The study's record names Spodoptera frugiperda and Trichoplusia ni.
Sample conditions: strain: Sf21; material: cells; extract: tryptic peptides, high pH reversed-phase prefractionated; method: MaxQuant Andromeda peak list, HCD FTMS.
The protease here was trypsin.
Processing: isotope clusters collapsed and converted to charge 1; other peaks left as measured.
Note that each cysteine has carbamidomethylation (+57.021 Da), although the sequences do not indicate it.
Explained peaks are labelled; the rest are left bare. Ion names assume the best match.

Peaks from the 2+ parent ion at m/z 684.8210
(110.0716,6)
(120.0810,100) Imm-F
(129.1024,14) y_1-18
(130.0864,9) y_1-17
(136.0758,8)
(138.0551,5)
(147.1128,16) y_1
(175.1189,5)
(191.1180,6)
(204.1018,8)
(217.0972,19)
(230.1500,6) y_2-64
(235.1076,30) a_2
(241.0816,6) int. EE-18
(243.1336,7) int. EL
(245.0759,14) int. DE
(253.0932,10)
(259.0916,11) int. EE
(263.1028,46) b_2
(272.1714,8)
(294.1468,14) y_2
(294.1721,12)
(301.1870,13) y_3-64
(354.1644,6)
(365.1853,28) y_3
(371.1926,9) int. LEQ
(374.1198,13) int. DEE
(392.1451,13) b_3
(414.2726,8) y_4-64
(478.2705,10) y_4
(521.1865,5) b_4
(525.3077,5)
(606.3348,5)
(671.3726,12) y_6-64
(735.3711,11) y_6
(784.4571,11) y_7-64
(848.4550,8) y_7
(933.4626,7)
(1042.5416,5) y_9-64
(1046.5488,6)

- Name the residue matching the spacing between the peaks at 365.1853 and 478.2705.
  Observed difference: 113.0852. Matching residue: leucine or isoleucine (L/I). Residue mass: 113.0841.

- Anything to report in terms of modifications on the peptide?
  Yes, it has oxidation on M10.

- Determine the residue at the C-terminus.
  K = lysine.

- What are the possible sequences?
  FDEELEQIAM(+15.99)K
Match confidence: firm, 99%

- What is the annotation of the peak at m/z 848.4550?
  m/z 848.4550 is labelled y_7, which refers to the last 7 residues (LEQIAMK), charge 1+.

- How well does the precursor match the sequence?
  A theoretical m/z of 684.8212 puts the error at -0.3 ppm.